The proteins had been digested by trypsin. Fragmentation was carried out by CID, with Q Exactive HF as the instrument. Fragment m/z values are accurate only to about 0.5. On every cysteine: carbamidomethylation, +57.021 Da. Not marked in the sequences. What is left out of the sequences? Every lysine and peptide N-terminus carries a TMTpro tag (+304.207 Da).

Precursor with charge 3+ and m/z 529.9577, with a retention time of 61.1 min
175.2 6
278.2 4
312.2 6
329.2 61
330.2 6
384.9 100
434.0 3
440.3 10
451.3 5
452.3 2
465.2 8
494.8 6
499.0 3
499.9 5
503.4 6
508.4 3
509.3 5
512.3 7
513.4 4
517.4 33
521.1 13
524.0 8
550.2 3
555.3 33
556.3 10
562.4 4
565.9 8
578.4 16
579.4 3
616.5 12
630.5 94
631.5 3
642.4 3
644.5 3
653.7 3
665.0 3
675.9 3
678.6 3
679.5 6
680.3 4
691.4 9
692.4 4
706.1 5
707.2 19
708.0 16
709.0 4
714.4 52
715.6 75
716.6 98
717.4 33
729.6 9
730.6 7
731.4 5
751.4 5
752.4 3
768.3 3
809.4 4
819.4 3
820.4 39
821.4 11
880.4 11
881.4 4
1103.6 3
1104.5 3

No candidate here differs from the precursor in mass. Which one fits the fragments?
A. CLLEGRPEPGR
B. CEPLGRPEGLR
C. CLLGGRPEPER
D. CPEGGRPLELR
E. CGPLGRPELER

Select A (CLLEGRPEPGR). The matched b and y ions number 16 for A, 6 for B, 7 for C, 6 for D and 5 for E.

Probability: 99%
Peak assignments:
- y7++, 384.9
- b8++, 630.5
- y3, 329.2
- b4, 820.4
- b6++, 517.4
- y5, 555.3
- b10++, 707.2
- b2, 578.4
- b4 M+1, 821.4
- y8-NH3, 880.4
- y8-H2O++ or y4-H2O, 440.3
- y5 M+1, 556.3
- b3, 691.4
- b1, 465.2
- parent-H2O+++, 524.0
- b7++, 565.9
- y1, 175.2
- y7-NH3, 751.4
- y10++, 562.4
- b3 M+1, 692.4
- y5++, 278.2
- y8-NH3 M+1, 881.4
- b2 M+1, 579.4
- y7-NH3 M+1, 752.4
- y7, 768.3
- a2, 550.2